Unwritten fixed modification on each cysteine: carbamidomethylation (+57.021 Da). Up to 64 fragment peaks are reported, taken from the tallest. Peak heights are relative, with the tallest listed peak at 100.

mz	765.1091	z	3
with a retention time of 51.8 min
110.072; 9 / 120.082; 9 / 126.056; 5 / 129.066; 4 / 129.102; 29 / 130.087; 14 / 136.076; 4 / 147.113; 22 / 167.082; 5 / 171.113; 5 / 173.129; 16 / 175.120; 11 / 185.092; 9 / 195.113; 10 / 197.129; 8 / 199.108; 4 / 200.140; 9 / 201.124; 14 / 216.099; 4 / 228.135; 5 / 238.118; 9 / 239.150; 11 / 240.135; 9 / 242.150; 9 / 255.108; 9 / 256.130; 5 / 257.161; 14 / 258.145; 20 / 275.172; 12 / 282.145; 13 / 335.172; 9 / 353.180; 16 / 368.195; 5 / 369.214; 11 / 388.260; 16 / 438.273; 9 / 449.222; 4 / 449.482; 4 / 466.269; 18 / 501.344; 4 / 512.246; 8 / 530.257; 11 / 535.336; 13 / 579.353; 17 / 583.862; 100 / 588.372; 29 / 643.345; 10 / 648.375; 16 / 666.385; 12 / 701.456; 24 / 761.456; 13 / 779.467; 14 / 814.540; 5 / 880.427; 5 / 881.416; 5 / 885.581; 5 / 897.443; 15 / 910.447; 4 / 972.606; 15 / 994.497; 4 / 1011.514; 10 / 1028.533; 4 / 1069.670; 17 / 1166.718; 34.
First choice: ISQSNINGTLVPPSALISILQK
Probability correct: 99%
PTMs: none; Formula: C102H177N27O32; Monoisotopic mass: 2292.3053 Da; Cleavages seen: 15 of 21; From protein: F-box-like/WD repeat-containing protein TBL1Y (TBL1Y, Q9BQ87); Position in protein: 34-55; Taxon: Homo sapiens; Order not fixed by the main ion series: I1-S2, Q3-N5, N7-L10
Ions assigned:
110.072; 9 ? / 120.082; 9 ? / 126.056; 5 ? / 129.066; 4 ? / 129.102; 29 y1-H2O / 130.087; 14 y1-NH3 / 136.076; 4 ? / 147.113; 22 y1 / 167.082; 5 PS-H2O internal / 171.113; 5 ? / 173.129; 16 a2 / 175.120; 11 ? / 185.092; 9 PS internal / 195.113; 10 PP internal / 197.129; 8 VP internal / 199.108; 4 ? / 200.140; 9 NI-CO internal / 201.124; 14 b2 / 216.099; 4 SQ internal / 228.135; 5 NI internal / 238.118; 9 PSA-H2O internal / 239.150; 11 ? / 240.135; 9 ? / 242.150; 9 LQ internal / 255.108; 9 ? / 256.130; 5 PSA internal / 257.161; 14 y2-H2O / 258.145; 20 y2-NH3 / 275.172; 12 y2 / 282.145; 13 PPS internal / 335.172; 9 ? / 353.180; 16 PPSA internal / 368.195; 5 ? / 369.214; 11 PSAL internal / 388.260; 16 y3 / 438.273; 9 ? / 449.222; 4 ? / 449.482; 4 ? / 466.269; 18 PPSAL internal / 501.344; 4 y4 / 512.246; 8 b5-H2O / 530.257; 11 b5 / 535.336; 13 y10++ / 579.353; 17 PPSALI internal / 583.862; 100 y11++ / 588.372; 29 y5 / 643.345; 10 b6 / 648.375; 16 ? / 666.385; 12 ? / 701.456; 24 y6 / 761.456; 13 ? / 779.467; 14 ? / 814.540; 5 y7 / 880.427; 5 ? / 881.416; 5 ? / 885.581; 5 y8 / 897.443; 15 b9-H2O / 910.447; 4 ? / 972.606; 15 y9 / 994.497; 4 ? / 1011.514; 10 b10-NH3 / 1028.533; 4 b10 / 1069.670; 17 y10 / 1166.718; 34 y11.

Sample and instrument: Organism(s): Homo sapiens. The experiment used HCD for fragmentation.